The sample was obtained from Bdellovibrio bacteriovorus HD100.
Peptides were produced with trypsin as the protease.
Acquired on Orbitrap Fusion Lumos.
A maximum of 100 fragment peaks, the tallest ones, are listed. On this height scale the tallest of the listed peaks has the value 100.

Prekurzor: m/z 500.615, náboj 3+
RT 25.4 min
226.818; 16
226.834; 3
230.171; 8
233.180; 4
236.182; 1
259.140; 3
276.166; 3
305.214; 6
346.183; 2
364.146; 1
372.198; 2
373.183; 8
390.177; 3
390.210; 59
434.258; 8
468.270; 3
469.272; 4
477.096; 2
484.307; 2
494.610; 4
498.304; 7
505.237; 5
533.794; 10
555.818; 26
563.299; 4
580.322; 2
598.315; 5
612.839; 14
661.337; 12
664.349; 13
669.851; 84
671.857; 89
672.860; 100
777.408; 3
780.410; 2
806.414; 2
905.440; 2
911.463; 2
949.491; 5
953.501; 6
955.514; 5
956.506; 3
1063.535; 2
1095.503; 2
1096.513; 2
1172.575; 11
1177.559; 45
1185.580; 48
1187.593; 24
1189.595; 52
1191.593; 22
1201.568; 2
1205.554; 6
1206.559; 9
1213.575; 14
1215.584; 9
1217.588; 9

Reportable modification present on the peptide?
Yes, the peptide has a TMTpro tag on the N-terminus and a TMTpro tag on K3.

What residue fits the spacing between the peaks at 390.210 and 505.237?
The two peaks differ by 115.027; this matches aspartate (D), residue mass 115.027.

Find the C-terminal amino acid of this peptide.
Arginine [R].

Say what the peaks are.
y3 (390.210), b4^2 (555.818), b5^2 (612.839), y6^2 (533.794), y3-NH3 (373.183), b1 (434.258), b3^2 (498.304), intact tag (305.214), y4 (505.237), y5^2 (469.272), b2 (563.299), precursor-H2O^3 (494.610), y2 (276.166), y2-NH3 (259.140), y3-H2O (372.198)

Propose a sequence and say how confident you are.
(+304.21)-EEK(+304.21)DNTR
Probability correct: 99%
Next best: n/a